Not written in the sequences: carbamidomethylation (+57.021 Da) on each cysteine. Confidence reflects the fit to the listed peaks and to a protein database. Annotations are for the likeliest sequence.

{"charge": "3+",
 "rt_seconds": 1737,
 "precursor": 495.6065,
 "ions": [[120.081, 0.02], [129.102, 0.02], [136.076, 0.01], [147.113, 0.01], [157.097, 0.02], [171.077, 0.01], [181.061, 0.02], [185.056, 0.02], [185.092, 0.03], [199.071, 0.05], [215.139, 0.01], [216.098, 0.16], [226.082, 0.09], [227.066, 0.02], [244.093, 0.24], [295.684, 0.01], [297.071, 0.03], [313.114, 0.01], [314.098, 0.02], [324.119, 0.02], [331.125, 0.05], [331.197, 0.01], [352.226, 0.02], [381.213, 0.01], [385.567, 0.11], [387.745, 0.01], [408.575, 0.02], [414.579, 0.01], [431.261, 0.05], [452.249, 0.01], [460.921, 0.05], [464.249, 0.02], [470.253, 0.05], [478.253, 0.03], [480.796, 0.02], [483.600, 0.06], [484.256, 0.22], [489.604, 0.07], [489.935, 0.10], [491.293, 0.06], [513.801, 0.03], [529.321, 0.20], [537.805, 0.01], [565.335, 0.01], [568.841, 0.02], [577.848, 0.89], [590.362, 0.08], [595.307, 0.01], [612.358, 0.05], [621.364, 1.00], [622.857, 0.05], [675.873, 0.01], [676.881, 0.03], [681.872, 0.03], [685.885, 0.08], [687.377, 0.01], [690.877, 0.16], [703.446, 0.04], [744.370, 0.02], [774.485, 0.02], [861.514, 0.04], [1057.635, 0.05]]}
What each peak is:
- y1, 147.113
- y4, 491.293
- y5, 590.362
- y5^2+, 295.684
- y6, 703.446
- y6^2+, 352.226
- y7, 774.485
- y7^2+, 387.745
- y8, 861.514
- y8^2+, 431.261
- y9^2+, 480.796
- y10, 1057.635
- y10^2+, 529.321
- y11^2+, 577.848
- y11^3+, 385.567
- y12^2+, 621.364
- y12^3+, 414.579
- y13^2+, 685.885
- b2, 244.093
- b3, 331.125
- y1-H2O, 129.102
- y11-H2O^2+, 568.841
- y12-H2O^2+, 612.358
- y13-H2O^2+, 676.881
- b2-H2O, 226.082
- b2-NH3, 227.066
- b3-H2O, 313.114
- b3-NH3, 314.098
- a2, 216.098
- p-H2O^3+, 489.604
- p-NH3^3+, 489.935
- int SP-CO, 157.097
- int SP, 185.092
- int SPPV, 381.213
- int PPVSA, 452.249
- int PPVSAL, 565.335
Assignment: NESPPVSALVSRTK
Confidence in the match: near certain
Could also be: none
PTMs: none; Precursor error: -1.2 ppm; Cleavages seen: 11 of 13

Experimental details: Recorded for this sample: run type: standard. Fragmentation was done with HCD. Source: synthetic peptides.